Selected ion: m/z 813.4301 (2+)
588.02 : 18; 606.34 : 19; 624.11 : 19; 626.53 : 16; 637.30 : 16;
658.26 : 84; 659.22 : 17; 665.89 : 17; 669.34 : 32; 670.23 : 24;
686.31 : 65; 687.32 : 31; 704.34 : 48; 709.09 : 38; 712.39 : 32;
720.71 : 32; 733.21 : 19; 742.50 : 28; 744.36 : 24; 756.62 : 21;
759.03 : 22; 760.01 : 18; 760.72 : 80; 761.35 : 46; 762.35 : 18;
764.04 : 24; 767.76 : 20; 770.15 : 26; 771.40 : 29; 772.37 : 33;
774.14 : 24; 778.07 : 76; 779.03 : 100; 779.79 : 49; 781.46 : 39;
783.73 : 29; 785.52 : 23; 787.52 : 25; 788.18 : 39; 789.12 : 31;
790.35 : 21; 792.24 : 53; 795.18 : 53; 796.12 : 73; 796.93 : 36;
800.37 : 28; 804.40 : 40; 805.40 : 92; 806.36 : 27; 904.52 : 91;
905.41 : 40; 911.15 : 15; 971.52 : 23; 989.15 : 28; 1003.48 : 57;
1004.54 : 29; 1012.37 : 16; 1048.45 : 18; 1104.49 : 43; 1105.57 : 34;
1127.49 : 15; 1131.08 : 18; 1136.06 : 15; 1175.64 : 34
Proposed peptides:
  SVTYATVVFPGGDKGK (0.99)
Molecular formula: C74H116N18O23
Mass error: -0.3 ppm
Share of listed intensity explained: 28%
Bonds covered: 6 of 15
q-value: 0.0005
Measured neutral mass: 1624.846 Da
Stretches of unproven order: S1-Y4, P10-K16
Matched peaks:
588.02 : 18 <n/a>; 606.34 : 19 <n/a>; 624.11 : 19 <n/a>; 626.53 : 16 <n/a>; 637.30 : 16 <n/a>;
658.26 : 84 <y7>; 659.22 : 17 <y7 isotope>; 665.89 : 17 <n/a>; 669.34 : 32 <n/a>; 670.23 : 24 <n/a>;
686.31 : 65 <n/a>; 687.32 : 31 <n/a>; 704.34 : 48 <b7-H2O>; 709.09 : 38 <n/a>; 712.39 : 32 <n/a>;
720.71 : 32 <n/a>; 733.21 : 19 <n/a>; 742.50 : 28 <n/a>; 744.36 : 24 <n/a>; 756.62 : 21 <n/a>;
759.03 : 22 <n/a>; 760.01 : 18 <n/a>; 760.72 : 80 <n/a>; 761.35 : 46 <n/a>; 762.35 : 18 <n/a>;
764.04 : 24 <n/a>; 767.76 : 20 <n/a>; 770.15 : 26 <n/a>; 771.40 : 29 <n/a>; 772.37 : 33 <n/a>;
774.14 : 24 <n/a>; 778.07 : 76 <n/a>; 779.03 : 100 <n/a>; 779.79 : 49 <n/a>; 781.46 : 39 <n/a>;
783.73 : 29 <n/a>; 785.52 : 23 <n/a>; 787.52 : 25 <n/a>; 788.18 : 39 <n/a>; 789.12 : 31 <n/a>;
790.35 : 21 <n/a>; 792.24 : 53 <n/a>; 795.18 : 53 <n/a>; 796.12 : 73 <n/a>; 796.93 : 36 <n/a>;
800.37 : 28 <n/a>; 804.40 : 40 <p-H2O++>; 805.40 : 92 <y8>; 806.36 : 27 <y8 isotope>; 904.52 : 91 <y9>;
905.41 : 40 <y9 isotope>; 911.15 : 15 <n/a>; 971.52 : 23 <n/a>; 989.15 : 28 <n/a>; 1003.48 : 57 <y10>;
1004.54 : 29 <y10 isotope>; 1012.37 : 16 <n/a>; 1048.45 : 18 <n/a>; 1104.49 : 43 <y11>; 1105.57 : 34 <y11 isotope>;
1127.49 : 15 <n/a>; 1131.08 : 18 <n/a>; 1136.06 : 15 <n/a>; 1175.64 : 34 <y12>

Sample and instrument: Digested with trypsin. Ion dissociation was performed by CID. Fragments were measured at unit resolution, so match them within 0.5 m/z.